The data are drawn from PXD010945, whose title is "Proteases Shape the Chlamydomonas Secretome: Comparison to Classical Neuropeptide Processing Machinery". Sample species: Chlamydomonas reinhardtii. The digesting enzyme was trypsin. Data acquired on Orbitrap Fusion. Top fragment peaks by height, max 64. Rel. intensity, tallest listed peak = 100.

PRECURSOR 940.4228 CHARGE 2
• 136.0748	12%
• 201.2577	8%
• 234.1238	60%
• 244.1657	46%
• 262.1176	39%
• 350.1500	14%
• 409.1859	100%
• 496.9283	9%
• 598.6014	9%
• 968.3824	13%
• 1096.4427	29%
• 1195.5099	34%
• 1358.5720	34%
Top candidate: NFFLYVQDYDESDPK
Probability: 99%
Chemical formula: C87H118N18O29
Monoisotopic mass: 1878.8312 Da
Error: -0.1 ppm
Share of listed intensity explained: 90%
Cleavages seen: 7 of 14
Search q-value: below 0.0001
Protein: Guanosine nucleotide diphosphate dissociation inhibitor (CHLRE_09g388467v5, A8J146)
Residues: 141-155
Peaks accounted for: y2+ at 244.1657; y8+ at 968.3824; y9+ at 1096.4427; y10+ at 1195.5099; y11+ at 1358.5720; b2+ at 262.1176; b3+ at 409.1859; a2+ at 234.1238; Imm-Y at 136.0748